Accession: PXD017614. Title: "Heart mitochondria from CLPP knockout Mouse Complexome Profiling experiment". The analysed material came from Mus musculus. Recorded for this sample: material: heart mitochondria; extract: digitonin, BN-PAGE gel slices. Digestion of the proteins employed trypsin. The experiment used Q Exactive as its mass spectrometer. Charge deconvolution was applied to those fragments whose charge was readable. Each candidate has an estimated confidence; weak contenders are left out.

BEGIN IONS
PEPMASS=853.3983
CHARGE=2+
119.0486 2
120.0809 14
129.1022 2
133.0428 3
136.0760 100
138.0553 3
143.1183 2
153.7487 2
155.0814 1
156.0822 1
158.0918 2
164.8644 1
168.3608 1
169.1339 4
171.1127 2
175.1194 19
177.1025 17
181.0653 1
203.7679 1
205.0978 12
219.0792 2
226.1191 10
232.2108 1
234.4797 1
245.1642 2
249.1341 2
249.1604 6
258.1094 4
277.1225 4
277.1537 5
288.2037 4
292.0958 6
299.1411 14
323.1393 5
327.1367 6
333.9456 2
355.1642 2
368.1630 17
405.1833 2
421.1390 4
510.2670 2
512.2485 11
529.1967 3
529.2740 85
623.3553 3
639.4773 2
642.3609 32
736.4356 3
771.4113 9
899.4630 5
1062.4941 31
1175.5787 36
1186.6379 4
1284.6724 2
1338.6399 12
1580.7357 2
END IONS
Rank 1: GFYYLM[Dioxidation]QELPQER, probability 90%
Formula: C77H112N18O24S
Calculated mass: 1704.7818 Da
Matched intensity: 87%
Bond coverage: 9 of 12
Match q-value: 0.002
Labelled peaks:
136.08 → Imm-Y
529.27 → y_4
1175.58 → y_9
642.36 → y_5
1062.49 → y_8
175.12 → y_1
177.10 → a_2
368.16 → b_3
120.08 → Imm-F
299.14 → internal YY-CO
1338.64 → y_10
205.10 → b_2
512.25 → y_4-NH3
226.12 → internal PQ
771.41 → y_6
327.14 → internal YY
249.16 → internal YL-CO
292.10 → internal M[Dioxidation]Q
277.15 → internal YL
899.46 → y_7
421.14 → internal M[Dioxidation]QE
277.12 → internal LM[Dioxidation]
258.11 → internal QE
355.16 → internal PQE
405.18 → internal LM[Dioxidation]Q
158.09 → y_1-NH3